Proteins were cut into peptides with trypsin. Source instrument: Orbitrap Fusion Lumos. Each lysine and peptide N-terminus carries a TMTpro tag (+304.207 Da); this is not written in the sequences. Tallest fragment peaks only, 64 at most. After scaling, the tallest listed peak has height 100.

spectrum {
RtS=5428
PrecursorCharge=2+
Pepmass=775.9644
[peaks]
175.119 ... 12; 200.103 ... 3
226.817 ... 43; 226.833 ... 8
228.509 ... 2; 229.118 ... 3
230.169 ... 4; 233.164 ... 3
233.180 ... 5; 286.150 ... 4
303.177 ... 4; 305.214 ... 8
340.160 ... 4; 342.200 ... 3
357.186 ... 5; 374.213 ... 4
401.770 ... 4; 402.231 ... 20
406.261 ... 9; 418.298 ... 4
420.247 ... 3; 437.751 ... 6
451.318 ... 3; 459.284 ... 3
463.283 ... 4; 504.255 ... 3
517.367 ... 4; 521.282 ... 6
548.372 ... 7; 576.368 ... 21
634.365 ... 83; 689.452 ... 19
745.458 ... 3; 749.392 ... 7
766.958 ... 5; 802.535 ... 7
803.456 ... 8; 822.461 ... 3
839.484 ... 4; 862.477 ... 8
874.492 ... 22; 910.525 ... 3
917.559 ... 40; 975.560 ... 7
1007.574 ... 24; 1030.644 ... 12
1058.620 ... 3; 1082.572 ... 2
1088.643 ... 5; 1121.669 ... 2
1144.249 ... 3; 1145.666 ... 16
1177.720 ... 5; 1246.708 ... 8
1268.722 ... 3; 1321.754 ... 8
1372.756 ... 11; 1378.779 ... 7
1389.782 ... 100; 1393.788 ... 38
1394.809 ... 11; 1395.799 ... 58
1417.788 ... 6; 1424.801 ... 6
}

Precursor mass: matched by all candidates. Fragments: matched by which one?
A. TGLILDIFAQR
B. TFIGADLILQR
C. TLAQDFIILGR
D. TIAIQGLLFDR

TGLILDIFAQR (A). Matched b and y ion counts: 18 for A, 4 for B, 3 for C and 3 for D.

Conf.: 99%
Fragment annotation: 175.119 (y1), 286.150 (y2-NH3), 303.177 (y2), 305.214 (whole tag), 342.200 (internal ILD), 357.186 (y3-NH3), 374.213 (y3), 406.261 (b1), 463.283 (b2), 504.255 (y4-NH3), 521.282 (y4), 548.372 (a3), 576.368 (b3), 634.365 (y5), 689.452 (b4), 749.392 (y6), 766.958 (prec-H2O²⁺), 802.535 (b5), 862.477 (y7), 917.559 (b6), 975.560 (y8), 1030.644 (b7), 1088.643 (y9), 1145.666 (y10), 1177.720 (b8)